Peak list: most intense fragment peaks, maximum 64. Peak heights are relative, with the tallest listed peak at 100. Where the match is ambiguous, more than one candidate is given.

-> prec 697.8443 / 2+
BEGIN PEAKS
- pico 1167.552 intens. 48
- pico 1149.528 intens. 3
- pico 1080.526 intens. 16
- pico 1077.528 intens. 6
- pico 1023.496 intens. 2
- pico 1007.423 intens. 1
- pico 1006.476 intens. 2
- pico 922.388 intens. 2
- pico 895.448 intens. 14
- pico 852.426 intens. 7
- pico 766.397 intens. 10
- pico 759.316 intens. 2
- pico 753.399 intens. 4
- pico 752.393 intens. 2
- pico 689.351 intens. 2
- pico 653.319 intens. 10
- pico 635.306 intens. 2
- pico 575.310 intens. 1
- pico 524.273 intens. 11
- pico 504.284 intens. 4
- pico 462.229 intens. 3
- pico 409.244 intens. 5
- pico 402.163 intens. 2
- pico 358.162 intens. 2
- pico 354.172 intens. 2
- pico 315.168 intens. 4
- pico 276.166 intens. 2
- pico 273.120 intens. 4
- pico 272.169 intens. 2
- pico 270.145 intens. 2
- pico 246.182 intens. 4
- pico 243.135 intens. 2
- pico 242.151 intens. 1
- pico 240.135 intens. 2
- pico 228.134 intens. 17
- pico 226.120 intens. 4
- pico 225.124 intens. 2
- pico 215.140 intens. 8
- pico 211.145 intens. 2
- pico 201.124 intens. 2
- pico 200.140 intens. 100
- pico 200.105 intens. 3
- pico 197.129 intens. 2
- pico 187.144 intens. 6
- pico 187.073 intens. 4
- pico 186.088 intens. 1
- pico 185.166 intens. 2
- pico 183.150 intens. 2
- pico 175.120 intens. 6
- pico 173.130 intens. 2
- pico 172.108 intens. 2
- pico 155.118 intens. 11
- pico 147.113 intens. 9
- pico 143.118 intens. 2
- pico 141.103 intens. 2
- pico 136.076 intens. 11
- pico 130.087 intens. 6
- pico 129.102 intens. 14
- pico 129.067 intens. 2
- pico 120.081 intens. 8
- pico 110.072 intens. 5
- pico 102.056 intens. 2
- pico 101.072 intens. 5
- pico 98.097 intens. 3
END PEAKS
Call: [+57.0215]-GLSGQELEDYVK (70%)
Matched peaks:
- Q immonium, 101.072
- E immonium, 102.056
- y1-H2O, 129.102
- y1-NH3, 130.087
- Y immonium, 136.076
- y1, 147.113
- int(LS-CO), 173.130
- int(GQ), 186.088
- a2, 200.140
- int(LS), 201.124
- int(EL-CO), 215.140
- int(EL-H2O), 225.124
- b2, 228.134
- int(EL), 243.135
- y2, 246.182
- int(SGQ), 273.120
- b3, 315.168
- b4-H2O, 354.172
- int(LED), 358.162
- int(SGQE), 402.163
- y3, 409.244
- y4, 524.273
- y5-H2O, 635.306
- y5, 653.319
- y6, 766.397
- y7, 895.448
- y8-NH3, 1006.476
- y8, 1023.496
- y9, 1080.526
- b10, 1149.528
- y10, 1167.552

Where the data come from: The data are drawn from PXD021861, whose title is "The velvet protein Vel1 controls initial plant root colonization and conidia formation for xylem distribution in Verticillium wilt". The sample material stems from Verticillium dahliae JR2. Experimental condition: strain: JR2; material: mycelium; medium: potato dextrose medium; time: 72 h growth; extract: GFP-Trap affinity pull-down. Proteins were subjected to digestion with trypsin. Measured on Q Exactive HF. These are deconvoluted peaks, so an ion of higher charge, the precursor included, can appear at its 1+ m/z.